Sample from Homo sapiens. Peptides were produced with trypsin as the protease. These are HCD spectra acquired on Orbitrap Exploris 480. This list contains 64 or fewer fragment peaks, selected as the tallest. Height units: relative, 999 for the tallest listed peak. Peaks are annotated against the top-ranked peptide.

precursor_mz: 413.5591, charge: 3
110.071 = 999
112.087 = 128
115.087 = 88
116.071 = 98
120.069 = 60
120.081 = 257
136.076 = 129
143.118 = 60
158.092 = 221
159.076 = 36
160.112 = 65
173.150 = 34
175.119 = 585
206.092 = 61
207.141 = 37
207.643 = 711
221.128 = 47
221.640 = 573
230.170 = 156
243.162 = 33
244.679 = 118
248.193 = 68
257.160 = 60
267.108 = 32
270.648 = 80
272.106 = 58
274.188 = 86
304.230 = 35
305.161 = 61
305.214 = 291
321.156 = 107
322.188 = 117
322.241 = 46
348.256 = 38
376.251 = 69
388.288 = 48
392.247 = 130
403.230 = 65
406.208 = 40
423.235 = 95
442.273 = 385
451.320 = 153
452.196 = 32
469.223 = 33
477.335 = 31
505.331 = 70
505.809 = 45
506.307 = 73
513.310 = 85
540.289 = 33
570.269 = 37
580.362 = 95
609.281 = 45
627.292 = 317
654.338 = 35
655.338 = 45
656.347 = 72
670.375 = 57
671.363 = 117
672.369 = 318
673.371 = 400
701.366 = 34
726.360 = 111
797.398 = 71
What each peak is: 175.12 [y1 +R], 469.22 [y3 +MY], 570.27 [y4 +T], 627.29 [y5 +G], 726.36 [y6 +V], 797.40 [y7 +A], 442.27 [b1 +[+304.2071]-H], 221.64 [b1^2+], 513.31 [b2 +A], 257.16 [b2^2+], 158.09 [y1-NH3], 321.16 [y2-NH3], 452.20 [y3-NH3], 609.28 [y5-H2O], 159.08 [internal GT], 110.07 [Imm-H], 112.09 [Imm-R-NH3], 136.08 [Imm-Y], 305.21 [whole tag]
Ranked matches:
1. [+304.2071]-HAVGTMYR (confidence 99%)
Mods: a TMTpro tag on the N-terminus; Molecular formula: C48[13C]7H88N14[15N]2O14S; Error: -0.6 ppm; Cleavages seen: 6 of 7; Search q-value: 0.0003; Protein's organism: Homo sapiens; Observed mass: 1237.655 Da